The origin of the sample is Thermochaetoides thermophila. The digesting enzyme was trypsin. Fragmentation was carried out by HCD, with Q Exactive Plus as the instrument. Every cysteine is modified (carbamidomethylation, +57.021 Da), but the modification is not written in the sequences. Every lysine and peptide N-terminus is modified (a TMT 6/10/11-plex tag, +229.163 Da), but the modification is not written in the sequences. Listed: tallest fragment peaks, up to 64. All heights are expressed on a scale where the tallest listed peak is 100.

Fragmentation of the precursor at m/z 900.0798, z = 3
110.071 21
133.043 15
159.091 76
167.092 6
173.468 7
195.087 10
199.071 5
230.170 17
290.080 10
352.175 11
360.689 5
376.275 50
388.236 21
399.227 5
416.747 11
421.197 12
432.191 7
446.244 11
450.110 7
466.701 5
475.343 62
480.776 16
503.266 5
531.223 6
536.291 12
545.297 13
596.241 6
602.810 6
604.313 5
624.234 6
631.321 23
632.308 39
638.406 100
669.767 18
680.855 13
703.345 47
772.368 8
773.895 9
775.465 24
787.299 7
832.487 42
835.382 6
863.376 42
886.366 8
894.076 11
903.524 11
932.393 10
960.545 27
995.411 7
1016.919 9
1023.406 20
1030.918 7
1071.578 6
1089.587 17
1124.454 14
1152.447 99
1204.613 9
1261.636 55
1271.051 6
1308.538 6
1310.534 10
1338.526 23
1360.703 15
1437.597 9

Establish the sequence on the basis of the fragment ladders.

In neutral form, the 3+ precursor at m/z 900.0798 has a mass of 2697.218 Da.

y ladder (C-terminus first), start = water + proton (19.018):
y1 376.275: +357.257 = K(+229.16)
y2 475.343: +99.068 = V
y3 638.406: +163.063 = Y
y4 775.465: +137.059 = H
y5 832.487: +57.022 = G
y6 903.524: +71.037 = A
y7 960.545: +57.021 = G
y8 1089.587: +129.042 = E
y9 1204.613: +115.026 = D
y10 1261.636: +57.023 = G
y11 1360.703: +99.067 = V
From the end of the y ladder to the whole peptide (MH+): 1337.52 = an unread stretch

We read the b series from the N-terminus, starting from a proton (1.007):
b2 446.244: +445.237 = a gap that may be D + T, or E + S, after taking off the terminal +229.16 (this step gives no order)
b3 503.266: +57.022 = G
b4 632.308: +129.042 = E
b5 703.345: +71.037 = A
b6 863.376: +160.031 = C(+57.02)
b7 1023.406: +160.030 = C(+57.02)
b8 1152.447: +129.041 = E
b9 1338.526: +186.079 = W
b10 1437.597: +99.071 = V

These singly charged ions give only part of the sequence: [445.237]GEACCEWVGDEGAGHYVK.

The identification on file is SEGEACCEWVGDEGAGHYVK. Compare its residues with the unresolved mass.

[+229.1629]-SE accounts for the 445.237 gap (calc. 445.238).
Whole peptide: calculated 2697.220 Da, measured 2697.218.

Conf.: 99%
Peak identities: 638.406 -> y3; 1152.447 -> b8; 159.091 -> W immonium; 475.343 -> y2; 1261.636 -> y10; 376.275 -> y1; 703.345 -> b5; 863.376 -> b6; 832.487 -> y5; 632.308 -> b4; 960.545 -> y7; 775.465 -> y4; 1338.526 -> b9; 631.321 -> y10^2+; 388.236 -> y4^2+; 110.071 -> H immonium; 1023.406 -> b7; 1089.587 -> y8; 230.170 -> whole tag; 480.776 -> y7^2+; 1360.703 -> y11; 133.043 -> C(cam) immonium; 1124.454 -> a8; 545.297 -> y8^2+; 680.855 -> y11^2+; 536.291 -> y8-H2O^2+; 903.524 -> y6; 446.244 -> b2; 416.747 -> y5^2+; 894.076 -> precursor-H2O^3+; 290.080 -> int(CE); 195.087 -> int(GH); 1310.534 -> a9; 1437.597 -> b10; 1204.613 -> y9; 773.895 -> y12^2+; 995.411 -> a7; 1030.918 -> b17^2+; 450.110 -> int(CCE); 835.382 -> a6; 602.810 -> y9^2+; 167.092 -> int(GH-CO); 1071.578 -> y8-H2O; 503.266 -> b3; 604.313 -> a4